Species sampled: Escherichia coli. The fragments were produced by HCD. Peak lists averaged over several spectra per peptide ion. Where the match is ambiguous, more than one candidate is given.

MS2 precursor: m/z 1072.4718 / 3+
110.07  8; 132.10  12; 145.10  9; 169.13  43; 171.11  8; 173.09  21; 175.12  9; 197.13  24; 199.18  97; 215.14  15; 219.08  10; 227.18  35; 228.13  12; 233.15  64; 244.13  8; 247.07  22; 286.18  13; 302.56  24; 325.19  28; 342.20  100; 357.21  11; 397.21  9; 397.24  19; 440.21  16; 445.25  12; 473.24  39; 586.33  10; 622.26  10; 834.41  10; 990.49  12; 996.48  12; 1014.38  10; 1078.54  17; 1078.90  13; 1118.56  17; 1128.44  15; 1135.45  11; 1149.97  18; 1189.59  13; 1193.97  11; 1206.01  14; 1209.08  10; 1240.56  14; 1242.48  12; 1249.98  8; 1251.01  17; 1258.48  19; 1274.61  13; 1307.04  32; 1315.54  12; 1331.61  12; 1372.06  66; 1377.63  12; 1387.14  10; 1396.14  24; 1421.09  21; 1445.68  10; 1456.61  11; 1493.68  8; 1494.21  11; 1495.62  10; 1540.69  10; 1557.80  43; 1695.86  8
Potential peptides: {"LIDMLEDC[+57.0215]DDVQEVYHNGEISDEVAATL and a sodium ion in place of a proton (+21.982 Da), position not fixed by the fragments": "high, 90%"}
Fragment matches: Imm-H (110.07), y1 (132.10), int AT-28 (145.10), int VA (171.11), int AT (173.09), a2 (199.18), y2-18 (215.14), int DM-28 (219.08), b2 (227.18), int VQ (228.13), y2 (233.15), int AAT (244.13), int DM (247.07), y3-18 (286.18), b3 (342.20), y4-18 (357.21), a4 (445.25), b4 (473.24), b5 (586.33), y12 (1240.56), y22^2 (1251.01), y23-17^2 (1307.04), y23^2 (1315.54), y24^2 (1372.06), y13 (1377.63), b24^2 (1421.09), b25^2 (1456.61), y14 (1540.69)